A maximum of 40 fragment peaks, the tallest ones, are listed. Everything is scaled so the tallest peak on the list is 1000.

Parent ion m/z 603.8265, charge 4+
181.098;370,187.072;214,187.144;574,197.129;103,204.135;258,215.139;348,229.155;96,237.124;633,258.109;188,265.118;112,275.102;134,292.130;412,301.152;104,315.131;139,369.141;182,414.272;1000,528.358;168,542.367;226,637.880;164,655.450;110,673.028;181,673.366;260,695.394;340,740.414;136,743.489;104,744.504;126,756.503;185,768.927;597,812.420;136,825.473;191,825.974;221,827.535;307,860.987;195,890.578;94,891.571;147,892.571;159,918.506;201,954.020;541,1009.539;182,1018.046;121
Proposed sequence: ITYQADALFDFD[+57.0215]KATLKPLGK [0.55] or ITYQADALFDFDK[+57.0215]ATLKPLGK [0.15]
The site of the modification is ambiguous.
Precursor neutral mass: 2411.277 Da
What each peak is, taking the likeliest candidate:
  414.272 y4+
  237.124 internal TY-CO
  768.927 y13++
  187.144 a2+
  954.020 y17++
  292.130 internal YQ
  215.139 b2+
  695.394 y12++
  827.535 y8+
  204.135 y2+
  542.367 y5+
  825.974 y14++ M+1
  187.072 internal AD
  918.506 y16++
  860.987 y15++
  825.473 y14++
  258.109 internal ADA
  756.503 y7+
  1009.539 y18-NH3++
  637.880 y11++
  315.131 internal QAD
  1018.046 y18++
  265.118 internal TY
  655.450 y6+
  301.152 internal D[+57.0215]K
  197.129 b2-H2O+

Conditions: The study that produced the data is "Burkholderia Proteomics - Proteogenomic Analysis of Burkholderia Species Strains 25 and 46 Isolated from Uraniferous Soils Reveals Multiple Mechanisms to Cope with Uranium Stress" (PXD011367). Species of origin: Burkholderia sp. H5.7(2011). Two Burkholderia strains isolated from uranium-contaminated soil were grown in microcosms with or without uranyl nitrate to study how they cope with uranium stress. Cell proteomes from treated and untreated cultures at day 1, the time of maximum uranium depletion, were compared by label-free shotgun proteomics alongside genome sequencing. Conditions of this sample: strain: SRS-46; genome: SAMN08567954; material: cells; treatment: uranyl nitrate; dose: 1000 µM uranium; time: 1 day; medium: 4 M medium with 0.04% yeast extract. Digestion was done with trypsin. Measured on Q Exactive.